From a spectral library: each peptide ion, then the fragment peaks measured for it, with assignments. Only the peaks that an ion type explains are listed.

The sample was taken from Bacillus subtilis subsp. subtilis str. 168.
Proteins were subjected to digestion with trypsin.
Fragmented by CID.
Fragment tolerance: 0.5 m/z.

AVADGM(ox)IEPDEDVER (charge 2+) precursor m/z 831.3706
518.18 8 y4
533.27 8 a6
656.38 6 b7-18
785.51 3 b8-18
795.82 7 y14(2+)
803.40 25 b8
804.51 8 b8 13C
859.41 100 y7
860.43 17 y7 13C
988.60 22 y8
989.45 15 y8 13C
1101.70 10 y9
1305.67 3 y11
1420.50 7 y12
1487.57 10 b14
1488.77 7 b14 13C
Confidence in the match: high

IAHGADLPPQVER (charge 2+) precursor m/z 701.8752
403.22 28 y3
450.27 33 b5
548.26 8 b6-17
610.07 100 y11(2+)
645.54 39 y12(2+)
660.44 62 b7-18
678.44 77 b7
692.86 44 prec-18(2+)
725.47 29 y6
1024.46 9 y9
Confidence in the match: high

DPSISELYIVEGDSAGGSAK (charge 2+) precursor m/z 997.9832
395.39 12 b4-18
419.18 10 y5
490.27 16 y6
577.42 24 y7
878.59 49 y10
905.63 48 b8
977.52 100 y11
978.58 21 y11 13C
1018.62 16 b9
1090.65 49 y12
1091.58 15 y12 13C
1253.73 48 y13
1254.60 19 y13 13C
1400.85 75 b13-18
1401.85 16 b13-18 13C
1558.72 16 b15-18
1576.77 11 b15
1583.04 50 y16
1584.07 42 y16 13C
1634.00 11 b16
Confidence in the match: high